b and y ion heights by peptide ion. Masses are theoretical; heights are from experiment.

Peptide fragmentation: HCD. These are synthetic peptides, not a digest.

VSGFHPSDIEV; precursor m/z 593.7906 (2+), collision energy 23
1087.505 [12] <y10>;
1069.495 [99] <b10>;
1000.473 [15] <y9>;
940.452 [100] <b9>;
827.368 [24] <b8>;
796.384 [2] <y7>;
712.341 [2] <b7>;
659.325 [8] <y6>;
535.251 [60] <b10++>;
528.257 [12] <b5>;
470.730 [11] <b9++>;
414.188 [7] <b8++>;
247.129 [18] <y2>;
187.108 [12] <b2>;
118.086 [34] <y1>

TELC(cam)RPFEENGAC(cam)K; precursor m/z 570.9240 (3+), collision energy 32
1051.451 [7] <y9>;
1033.477 [3] <b8>;
954.399 [1] <y8>;
904.435 [2] <b7>;
807.330 [3] <y7>;
805.359 [18] <y13++>;
740.837 [100] <y12++>;
684.295 [39] <y11++>;
678.288 [8] <y6>;
604.280 [8] <y10++>;
549.245 [6] <y5>;
526.229 [2] <y9++>;
435.202 [7] <y4>;
378.181 [2] <y3>;
344.182 [2] <b3>;
307.143 [19] <y2>;
231.098 [42] <b2>;
147.113 [11] <y1>

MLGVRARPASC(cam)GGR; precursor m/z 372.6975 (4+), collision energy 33
704.314 [9] <y7>;
607.262 [5] <y6>;
600.310 [6] <b11++>;
536.225 [11] <y5>;
466.230 [9] <y9++>;
452.914 [100] <y13+++>;
449.193 [5] <y4>;
415.219 [46] <y12+++>;
363.189 [4] <y10+++>;
352.661 [5] <y7++>;
289.162 [11] <y3>;
262.159 [6] <b7+++>;
232.140 [17] <y2>;
225.100 [5] <y4++>;
175.119 [59] <y1>

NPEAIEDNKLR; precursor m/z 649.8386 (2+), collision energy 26
1124.558 [5] <b10>;
1087.574 [21] <y9>;
958.532 [58] <y8>;
887.495 [57] <y7>;
774.410 [52] <y6>;
769.336 [3] <b7>;
654.309 [6] <b6>;
645.368 [17] <y5>;
592.817 [100] <y10++>;
544.291 [21] <y9++>;
530.341 [13] <y4>;
525.267 [9] <b5>;
479.769 [10] <y8++>;
412.183 [31] <b4>;
341.146 [27] <b3>;
288.203 [9] <y2>;
212.103 [24] <b2>;
175.119 [9] <y1>

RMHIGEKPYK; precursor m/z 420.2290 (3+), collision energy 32
852.451 [15] <b7>;
834.472 [4] <y7>;
724.356 [13] <b6>;
721.388 [36] <y6>;
595.313 [3] <b5>;
556.787 [4] <b9++>;
538.292 [6] <b4>;
535.324 [9] <y4>;
475.255 [9] <b8++>;
426.729 [9] <b7++>;
425.208 [100] <b3>;
407.229 [47] <y3>;
362.682 [3] <b6++>;
310.176 [9] <y2>;
298.160 [6] <b5++>;
288.149 [16] <b2>;
269.650 [4] <b4++>;
213.108 [18] <b3++>;
147.113 [28] <y1>

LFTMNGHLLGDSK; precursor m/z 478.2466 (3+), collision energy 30
1172.573 [2] <y11>;
1071.525 [10] <y10>;
940.485 [46] <y9>;
914.455 [3] <b8>;
826.442 [21] <y8>;
801.371 [5] <b7>;
769.420 [12] <y7>;
660.324 [27] <y12++>;
632.361 [26] <y6>;
586.790 [86] <y11++>;
536.266 [33] <y10++>;
519.277 [31] <y5>;
470.746 [26] <y9++>;
413.725 [4] <y8++>;
406.193 [26] <y4>;
385.214 [7] <y7++>;
362.207 [3] <b3>;
349.172 [4] <y3>;
261.160 [24] <b2>;
234.145 [100] <y2>;
147.113 [18] <y1>

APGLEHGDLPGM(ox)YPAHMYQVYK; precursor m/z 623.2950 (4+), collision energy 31
1299.619 [4] <y10>;
1136.556 [21] <y9>;
1039.503 [4] <y8>;
968.466 [12] <y7>;
943.434 [10] <y16++>;
890.437 [22] <b9>;
857.410 [10] <y14++>;
831.407 [20] <y6>;
807.045 [18] <y21+++>;
800.868 [100] <y13++>;
777.353 [24] <b8>;
774.694 [50] <y20+++>;
755.687 [8] <y19+++>;
752.342 [33] <y12++>;
700.366 [20] <y5>;
674.978 [13] <y17+++>;
650.313 [13] <y10++>;
610.285 [5] <y15+++>;
605.304 [14] <b6>;
568.781 [37] <y9++>;
537.303 [7] <y4>;
534.248 [81] <y13+++>;
494.248 [5] <b10++>;
484.737 [18] <y7++>;
409.245 [9] <y3>;
389.180 [22] <b8++>;
339.203 [4] <b4>;
310.176 [43] <y2>;
226.119 [15] <b3>;
169.097 [25] <b2>;
147.113 [37] <y1>

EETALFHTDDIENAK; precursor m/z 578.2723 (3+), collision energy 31
1189.548 [4] <y10>;
1042.480 [21] <y9>;
905.421 [59] <y8>;
804.373 [18] <y7>;
802.384 [8] <y14++>;
737.862 [74] <y13++>;
689.346 [14] <y6>;
687.338 [75] <y12++>;
651.820 [100] <y11++>;
595.278 [89] <y10++>;
574.320 [19] <y5>;
522.735 [10] <b9++>;
521.744 [89] <y9++>;
461.235 [17] <y4>;
332.193 [13] <y3>;
259.092 [18] <b2>;
218.150 [9] <y2>;
147.113 [22] <y1>

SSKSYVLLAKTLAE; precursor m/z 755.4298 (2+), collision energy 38
1207.693 [2] <y11>;
1178.678 [2] <b11>;
1120.661 [2] <y10>;
949.535 [15] <b9>;
878.498 [15] <b8>;
858.529 [27] <y8>;
765.414 [29] <b7>;
745.445 [17] <y7>;
668.398 [2] <y12++>;
652.330 [30] <b6>;
646.385 [3] <b12++>;
632.361 [36] <y6>;
589.843 [6] <b11++>;
561.324 [62] <y5>;
553.262 [30] <b5>;
475.271 [2] <b9++>;
433.229 [10] <y4>;
390.198 [100] <b4>;
383.211 [2] <b7++>;
303.166 [58] <b3>;
219.098 [92] <y2>;
175.071 [22] <b2>;
148.060 [71] <y1>

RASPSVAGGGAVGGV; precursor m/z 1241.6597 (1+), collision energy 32
1124.581 [88] <b14>;
1067.559 [35] <b13>;
1014.521 [41] <y13>;
927.489 [72] <y12>;
911.469 [32] <b11>;
783.411 [60] <b9>;
669.368 [41] <b7>;
644.336 [74] <y9>;
598.331 [38] <b6>;
499.262 [51] <b5>;
315.178 [100] <b3>

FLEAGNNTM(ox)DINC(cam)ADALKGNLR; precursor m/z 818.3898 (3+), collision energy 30
1344.705 [14] <y12>;
1231.621 [43] <y11>;
1117.578 [22] <y10>;
1097.005 [27] <y20++>;
1032.484 [33] <y19++>;
997.951 [24] <b18++>;
996.965 [42] <y18++>;
968.454 [17] <y17++>;
957.548 [17] <y9>;
911.433 [21] <y16++>;
886.510 [21] <y8>;
854.411 [35] <y15++>;
803.887 [24] <y14++>;
771.484 [36] <y7>;
730.370 [21] <y13++>;
700.446 [19] <y6>;
672.856 [16] <y12++>;
632.304 [5] <b6>;
616.314 [35] <y11++>;
587.362 [40] <y5>;
559.293 [12] <y10++>;
518.261 [5] <b5>;
479.277 [5] <y9++>;
461.239 [8] <b4>;
459.267 [66] <y4>;
443.759 [5] <y8++>;
402.246 [6] <y3>;
390.202 [41] <b3>;
386.245 [8] <y7++>;
294.185 [4] <y5++>;
288.203 [6] <y2>;
261.160 [100] <b2>;
175.119 [29] <y1>

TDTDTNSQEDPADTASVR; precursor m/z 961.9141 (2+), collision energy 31
1490.672 [5] <y14>;
1389.624 [13] <y13>;
1275.581 [21] <y12>;
1188.549 [13] <y11>;
1060.491 [27] <y10>;
931.448 [31] <y9>;
816.421 [100] <y8>;
735.279 [7] <b7>;
719.368 [2] <y7>;
534.204 [9] <b5>;
533.304 [29] <y5>;
433.157 [11] <b4>;
432.257 [9] <y4>;
361.219 [14] <y3>;
318.130 [9] <b3>;
274.187 [5] <y2>;
217.082 [20] <b2>;
175.119 [11] <y1>

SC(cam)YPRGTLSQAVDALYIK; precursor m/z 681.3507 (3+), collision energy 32
1221.568 [16] <b11>;
1150.531 [23] <b10>;
1107.604 [9] <y10>;
1022.472 [32] <b9>;
1020.572 [12] <y9>;
978.006 [5] <y17++>;
935.440 [43] <b8>;
897.991 [65] <y16++>;
892.514 [59] <y8>;
822.356 [23] <b7>;
821.477 [66] <y7>;
816.459 [38] <y15++>;
722.408 [100] <y6>;
611.288 [11] <b11++>;
607.381 [41] <y5>;
575.769 [8] <b10++>;
536.344 [12] <y4>;
468.224 [15] <b8++>;
423.260 [40] <y3>;
411.682 [7] <b7++>;
411.133 [11] <b3>;
260.197 [36] <y2>;
248.070 [99] <b2>;
147.113 [50] <y1>

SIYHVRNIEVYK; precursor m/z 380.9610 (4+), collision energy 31
983.542 [8] <b8>;
870.458 [5] <b7>;
660.857 [24] <y10++>;
579.325 [52] <y9++>;
538.287 [7] <y4>;
510.795 [53] <y8++>;
492.275 [19] <b8++>;
461.261 [7] <y7++>;
440.907 [26] <y10+++>;
435.733 [29] <b7++>;
409.245 [24] <y3>;
386.552 [69] <y9+++>;
383.211 [6] <y6++>;
378.711 [9] <b6++>;
310.176 [92] <y2>;
201.123 [48] <b2>;
147.113 [100] <y1>